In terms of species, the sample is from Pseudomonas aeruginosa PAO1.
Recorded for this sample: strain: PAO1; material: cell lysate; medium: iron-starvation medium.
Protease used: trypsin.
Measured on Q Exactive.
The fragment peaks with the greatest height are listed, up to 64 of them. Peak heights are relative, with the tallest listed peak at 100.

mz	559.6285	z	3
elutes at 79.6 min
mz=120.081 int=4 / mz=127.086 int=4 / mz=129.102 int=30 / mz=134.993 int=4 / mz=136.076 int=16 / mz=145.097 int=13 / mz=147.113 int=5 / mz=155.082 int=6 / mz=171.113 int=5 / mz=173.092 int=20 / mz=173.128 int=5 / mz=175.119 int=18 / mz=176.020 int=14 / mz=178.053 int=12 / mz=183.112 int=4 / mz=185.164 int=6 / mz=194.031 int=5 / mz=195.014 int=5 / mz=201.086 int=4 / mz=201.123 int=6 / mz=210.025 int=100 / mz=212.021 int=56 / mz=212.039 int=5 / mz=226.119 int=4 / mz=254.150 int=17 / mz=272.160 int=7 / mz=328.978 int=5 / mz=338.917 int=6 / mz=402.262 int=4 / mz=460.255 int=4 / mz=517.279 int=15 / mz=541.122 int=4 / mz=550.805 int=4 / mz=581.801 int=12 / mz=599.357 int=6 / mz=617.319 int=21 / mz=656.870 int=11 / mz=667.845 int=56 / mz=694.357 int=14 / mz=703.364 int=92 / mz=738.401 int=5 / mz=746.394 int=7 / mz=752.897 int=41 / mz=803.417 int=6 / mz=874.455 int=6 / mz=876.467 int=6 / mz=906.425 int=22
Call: ATVATAENVAAFEARR
Probability correct: 99%
Error: -0.3 ppm | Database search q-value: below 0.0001 | From protein: Large ribosomal subunit protein bL9 (rplI, Q9HUN2) | Measured neutral mass: 1675.864 Da | Order not fixed by the main ion series: V9-R15
Peak labels: y1 (175.119); y8++ (460.255); y9++ (517.279); y10++ (581.801); y11++ (617.319); y12++ (667.845); y13++ (703.364); y14++ (752.897); y15++ (803.417); b2 (173.092); b3 (272.160); y13-H2O++ (694.357); b2-H2O (155.082); b3-H2O (254.150); a2 (145.097); int VA (171.113); int TV-CO (173.128); int TV-H2O (183.112); int AE (201.086); int TV (201.123); imm F (120.081)